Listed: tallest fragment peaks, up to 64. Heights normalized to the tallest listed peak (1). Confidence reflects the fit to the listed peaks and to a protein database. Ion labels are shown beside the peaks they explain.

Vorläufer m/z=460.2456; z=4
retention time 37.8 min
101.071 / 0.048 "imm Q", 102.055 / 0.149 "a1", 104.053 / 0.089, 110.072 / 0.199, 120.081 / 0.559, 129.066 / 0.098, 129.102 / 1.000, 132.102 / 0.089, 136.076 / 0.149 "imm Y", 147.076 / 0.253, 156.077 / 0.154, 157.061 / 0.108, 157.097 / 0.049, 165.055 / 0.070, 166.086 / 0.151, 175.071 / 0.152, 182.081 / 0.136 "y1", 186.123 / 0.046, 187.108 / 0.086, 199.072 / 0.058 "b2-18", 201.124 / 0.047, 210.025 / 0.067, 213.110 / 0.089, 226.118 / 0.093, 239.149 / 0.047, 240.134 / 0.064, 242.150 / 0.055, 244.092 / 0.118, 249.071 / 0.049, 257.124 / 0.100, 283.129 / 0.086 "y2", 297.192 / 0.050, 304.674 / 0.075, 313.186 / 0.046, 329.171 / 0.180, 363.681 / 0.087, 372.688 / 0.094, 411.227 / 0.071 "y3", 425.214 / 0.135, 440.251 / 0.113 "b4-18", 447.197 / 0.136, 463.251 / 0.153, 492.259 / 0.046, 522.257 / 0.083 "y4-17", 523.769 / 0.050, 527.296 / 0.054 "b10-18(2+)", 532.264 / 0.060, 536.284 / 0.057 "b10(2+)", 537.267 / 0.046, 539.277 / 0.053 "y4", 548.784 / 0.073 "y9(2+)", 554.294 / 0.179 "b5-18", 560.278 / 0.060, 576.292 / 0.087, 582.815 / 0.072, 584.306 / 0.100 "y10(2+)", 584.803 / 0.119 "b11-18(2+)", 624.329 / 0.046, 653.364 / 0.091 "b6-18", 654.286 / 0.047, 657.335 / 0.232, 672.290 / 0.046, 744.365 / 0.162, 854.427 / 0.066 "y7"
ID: ESLKNVANKSDLQKTY
Confidence: confident, 99%
Modified residues: none
Molecular formula: C79H132N22O28
Theoretical neutral mass: 1836.9581 Da
Precursor error: -2.6 ppm
Bonds covered: 8 of 15
Stretches of unproven order: E1-V6, N8-K9, D11-L12
Probably co-isolated: SSSPIHSGF/2 at m/z 459.72, with y1 166.09, b2 175.07, y4 447.20, y5 560.28, y6 657.34, y7 744.37

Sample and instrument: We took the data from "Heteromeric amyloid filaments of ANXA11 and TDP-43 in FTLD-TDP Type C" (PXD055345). Species: Homo sapiens. Conditions of this sample: material: prefrontal cortex, sarkosyl-insoluble filament extract; clinical group: FTLD-TDP type C; extract: sarkosyl-insoluble, chymotrypsin digest; fraction: 2. For digestion, chymotrypsin was used. Instrument and fragmentation method: Q Exactive Plus, HCD.